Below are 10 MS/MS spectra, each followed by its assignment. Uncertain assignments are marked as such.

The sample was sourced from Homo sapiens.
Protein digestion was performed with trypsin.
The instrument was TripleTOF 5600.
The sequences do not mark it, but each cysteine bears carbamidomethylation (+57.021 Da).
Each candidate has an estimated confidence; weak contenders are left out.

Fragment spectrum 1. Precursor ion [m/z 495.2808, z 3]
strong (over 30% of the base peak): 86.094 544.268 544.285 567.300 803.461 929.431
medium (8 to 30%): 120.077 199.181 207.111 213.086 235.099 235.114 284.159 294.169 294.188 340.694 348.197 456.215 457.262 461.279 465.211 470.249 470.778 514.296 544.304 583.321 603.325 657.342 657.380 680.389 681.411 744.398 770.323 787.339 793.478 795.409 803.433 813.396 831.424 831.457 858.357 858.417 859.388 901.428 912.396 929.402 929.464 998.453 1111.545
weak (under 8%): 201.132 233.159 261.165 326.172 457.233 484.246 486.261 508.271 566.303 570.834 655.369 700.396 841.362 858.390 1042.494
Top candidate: ETLLSFLLPGHTR - 99%
Cleavages seen: 8 of 12 | Protein's organism: Homo sapiens
Matched peaks:
y4	470.249
y5	567.300
y5++	284.159
y6	680.389
y6++	340.694
y7	793.478
y8++	470.778
y9++	514.296
y10++	570.834
b4	457.262
b5	544.304
b12++	655.369
b2-H2O	213.086
b3-H2O	326.172
internal LSF	348.197
internal LLSF	461.279
L/I immonium	86.094

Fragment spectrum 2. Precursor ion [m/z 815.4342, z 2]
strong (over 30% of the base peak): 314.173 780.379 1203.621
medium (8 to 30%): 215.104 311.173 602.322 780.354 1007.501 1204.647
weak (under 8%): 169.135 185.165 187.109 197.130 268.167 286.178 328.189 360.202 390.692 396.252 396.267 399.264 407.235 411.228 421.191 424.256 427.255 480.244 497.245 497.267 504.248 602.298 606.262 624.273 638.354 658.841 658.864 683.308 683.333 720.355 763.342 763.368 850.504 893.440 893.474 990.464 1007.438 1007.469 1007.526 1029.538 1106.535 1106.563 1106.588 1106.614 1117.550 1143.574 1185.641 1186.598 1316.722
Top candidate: VDVIPVNLPGEHGQR - 99%
Cleavages seen: 10 of 14 | Protein's organism: Homo sapiens
Matched peaks:
y3	360.202
y4	497.267
y6	683.333
y7	780.379
y7++	390.692
y8	893.474
y9	1007.501
y9++	504.248
y10	1106.563
y11	1203.621
y11++	602.322
y12	1316.722
y12++	658.864
b2	215.104
b3	314.173
b4	427.255
b8	850.504
y7-NH3	763.342
y9-NH3	990.464
y11-H2O	1185.641
y11-NH3	1186.598
a2	187.109
a3	286.178
a4	399.264
internal PV-CO	169.135
internal PV	197.130
internal LPG	268.167
internal PVN	311.173
internal DVI	328.189
internal IPVN	424.256
internal PGEHGQ	606.262

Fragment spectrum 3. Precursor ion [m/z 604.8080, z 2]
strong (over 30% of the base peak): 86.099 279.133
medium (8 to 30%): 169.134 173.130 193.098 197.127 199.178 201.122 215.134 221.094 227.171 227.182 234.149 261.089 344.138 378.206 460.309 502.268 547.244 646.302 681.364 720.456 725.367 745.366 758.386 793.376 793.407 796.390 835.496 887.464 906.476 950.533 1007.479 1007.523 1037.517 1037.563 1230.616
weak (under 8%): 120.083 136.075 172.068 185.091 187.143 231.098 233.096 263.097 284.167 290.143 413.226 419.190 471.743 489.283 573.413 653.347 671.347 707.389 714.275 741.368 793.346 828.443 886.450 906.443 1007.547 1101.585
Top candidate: GNSDDFILISK - 90%
Cleavages seen: 7 of 10 | Protein's organism: Homo sapiens
Matched peaks:
y2	234.149
y4	460.309
y5	573.413
y6	720.456
y7	835.496
y8	950.533
y9	1037.563
L/I immonium	86.099
F immonium	120.083

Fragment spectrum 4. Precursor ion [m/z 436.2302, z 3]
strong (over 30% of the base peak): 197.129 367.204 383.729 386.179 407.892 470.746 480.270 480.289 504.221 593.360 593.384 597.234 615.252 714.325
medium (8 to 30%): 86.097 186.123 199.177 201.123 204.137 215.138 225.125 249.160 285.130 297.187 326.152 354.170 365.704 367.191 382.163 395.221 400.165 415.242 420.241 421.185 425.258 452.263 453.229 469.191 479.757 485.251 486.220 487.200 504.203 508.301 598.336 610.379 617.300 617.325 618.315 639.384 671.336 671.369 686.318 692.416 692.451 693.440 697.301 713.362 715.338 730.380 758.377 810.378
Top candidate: HFDSQVIIYGK - 99%
Cleavages seen: 8 of 10 | Protein's organism: Homo sapiens
Matched peaks:
y2	204.137
y3	367.191
y4	480.289
y5	593.360
y5++	297.187
b2	285.130
b3	400.165
b4	487.200
b5	615.252
b6	714.325
b8++	470.746
y2-H2O	186.123
b4-H2O	469.191
b5-H2O	597.234
b6-NH3	697.301
b7-NH3	810.378
L/I immonium	86.097

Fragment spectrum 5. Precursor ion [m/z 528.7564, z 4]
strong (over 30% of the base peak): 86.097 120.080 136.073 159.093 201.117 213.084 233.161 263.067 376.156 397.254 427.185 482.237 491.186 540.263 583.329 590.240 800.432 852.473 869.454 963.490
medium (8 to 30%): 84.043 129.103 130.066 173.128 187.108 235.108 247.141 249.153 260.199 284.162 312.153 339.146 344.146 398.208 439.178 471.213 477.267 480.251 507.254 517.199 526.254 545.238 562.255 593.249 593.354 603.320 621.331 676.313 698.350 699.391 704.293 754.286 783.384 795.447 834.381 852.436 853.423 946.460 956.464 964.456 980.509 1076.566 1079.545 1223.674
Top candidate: SGAWDESGVFIYTTSNHIK - 90%
Cleavages seen: 7 of 18 | Protein's organism: Homo sapiens
Matched peaks:
y2	260.199
y3	397.254
y6	699.391
y7	800.432
y8	963.490
y9	1076.566
b5	517.199
y1-H2O	129.103
y7-NH3	783.384
y8-NH3	946.460
y10-H2O++	603.320
E-H2O immonium	84.043
L/I immonium	86.097
F immonium	120.080
W immonium	159.093

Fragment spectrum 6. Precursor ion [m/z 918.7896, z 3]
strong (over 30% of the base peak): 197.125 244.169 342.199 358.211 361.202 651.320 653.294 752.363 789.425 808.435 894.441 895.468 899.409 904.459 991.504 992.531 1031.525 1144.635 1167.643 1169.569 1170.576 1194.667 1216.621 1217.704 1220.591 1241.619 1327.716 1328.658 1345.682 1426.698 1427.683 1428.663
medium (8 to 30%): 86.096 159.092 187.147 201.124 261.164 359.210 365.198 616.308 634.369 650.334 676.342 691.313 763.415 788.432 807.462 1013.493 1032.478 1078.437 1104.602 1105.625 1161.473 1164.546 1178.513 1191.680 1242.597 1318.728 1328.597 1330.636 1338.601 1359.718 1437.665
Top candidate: IFVCNRNGDTCVTLLDLELYNPK - 90%
Cleavages seen: 11 of 22 | Protein's organism: Homo sapiens
Matched peaks:
y2	244.169
y3	358.211
y5	634.369
y6	763.415
y8	991.504
y9	1104.602
y10	1217.704
y11	1318.728
y13++	789.425
b2	261.164
b7	904.459
b5-H2O	616.308
L/I immonium	86.096

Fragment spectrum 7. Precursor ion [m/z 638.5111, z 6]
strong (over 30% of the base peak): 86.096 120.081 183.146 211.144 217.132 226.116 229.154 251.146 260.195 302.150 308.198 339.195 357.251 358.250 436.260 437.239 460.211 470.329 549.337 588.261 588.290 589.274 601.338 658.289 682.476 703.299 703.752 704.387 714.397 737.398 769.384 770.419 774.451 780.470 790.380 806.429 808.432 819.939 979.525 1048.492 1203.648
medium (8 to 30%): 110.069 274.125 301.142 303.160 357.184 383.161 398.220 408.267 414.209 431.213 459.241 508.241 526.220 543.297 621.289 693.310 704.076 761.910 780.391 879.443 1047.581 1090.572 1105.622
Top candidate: LSSSFGNLDPFGTGQPLPPLQIPQQTAQHSIVLPLK - 60%
Matched peaks:
y2	260.195
y3	357.251
y4	470.329
y6	682.476
b7	693.310
L/I immonium	86.096
H immonium	110.069
F immonium	120.081

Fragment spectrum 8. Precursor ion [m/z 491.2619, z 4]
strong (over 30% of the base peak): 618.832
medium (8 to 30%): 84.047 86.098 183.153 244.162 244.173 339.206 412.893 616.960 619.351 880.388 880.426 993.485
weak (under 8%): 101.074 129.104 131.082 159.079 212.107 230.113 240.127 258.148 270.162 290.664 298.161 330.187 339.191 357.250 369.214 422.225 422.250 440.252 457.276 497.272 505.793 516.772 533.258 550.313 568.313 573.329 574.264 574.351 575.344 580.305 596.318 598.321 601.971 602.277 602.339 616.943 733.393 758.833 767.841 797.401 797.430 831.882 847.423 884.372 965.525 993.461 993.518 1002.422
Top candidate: SAPIQTQPEARPEAELPK - 90%
Cleavages seen: 8 of 17 | Protein's organism: Homo sapiens
Matched peaks:
y2	244.162
y3	357.250
y9++	505.793
y11++	618.832
y11+++	412.893
y13++	733.393
y14++	797.401
b2	159.079
b4	369.214
b5	497.272
b6	598.321
y1-H2O	129.104
y5-H2O++	270.162
y9-NH3	993.518
b6-H2O	580.305
a2	131.082
internal QT	230.113
internal PIQ	339.206
internal PIQT	440.252
internal PIQTQ	568.313
L/I immonium	86.098

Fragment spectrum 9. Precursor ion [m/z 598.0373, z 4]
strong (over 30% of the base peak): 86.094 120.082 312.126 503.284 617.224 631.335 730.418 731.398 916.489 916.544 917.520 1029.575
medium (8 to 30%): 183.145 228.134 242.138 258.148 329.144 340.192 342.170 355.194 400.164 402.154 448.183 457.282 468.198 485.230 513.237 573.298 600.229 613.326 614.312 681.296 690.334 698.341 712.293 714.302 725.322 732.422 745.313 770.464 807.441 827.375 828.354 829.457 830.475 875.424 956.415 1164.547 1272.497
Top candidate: AQEACGPLEMDSALSVVQNLEK - 90%
Cleavages seen: 8 of 21 | Protein's organism: Homo sapiens
Matched peaks:
y4	503.284
y5	631.335
y6	730.418
y9	1029.575
b3	329.144
b6	617.224
b8	827.375
b9	956.415
y2-H2O	258.148
y5-H2O	613.326
y5-NH3	614.312
b12-NH3	1272.497
L/I immonium	86.094

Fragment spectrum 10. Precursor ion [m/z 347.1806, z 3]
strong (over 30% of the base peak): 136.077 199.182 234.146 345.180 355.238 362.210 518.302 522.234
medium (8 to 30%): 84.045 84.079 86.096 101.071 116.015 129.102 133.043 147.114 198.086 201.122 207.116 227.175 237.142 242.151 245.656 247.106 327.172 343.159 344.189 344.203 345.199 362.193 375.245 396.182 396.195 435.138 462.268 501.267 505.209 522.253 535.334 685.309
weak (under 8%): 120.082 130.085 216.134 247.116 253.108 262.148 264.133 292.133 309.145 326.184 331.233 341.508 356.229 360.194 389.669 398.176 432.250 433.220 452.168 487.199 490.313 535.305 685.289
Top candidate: LIQYCQSK - 99%
Cleavages seen: 6 of 7 | Protein's organism: Homo sapiens
Matched peaks:
y1	147.114
y2	234.146
y3	362.210
y4	522.234
y5	685.289
y5++	343.159
b2	227.175
b3	355.238
b4	518.302
y1-H2O	129.102
y1-NH3	130.085
y2-H2O	216.134
y3-H2O	344.189
y3-NH3	345.180
y4-NH3	505.209
y4-NH3++	253.108
y6-H2O++	398.176
b4-NH3	501.267
a2	199.182
parent-NH3+++	341.508
internal IQ	242.151
internal QY	292.133
Q-NH3 immonium	84.045
L/I immonium	86.096
Q immonium	101.071
C(cam) immonium	133.043
Y immonium	136.077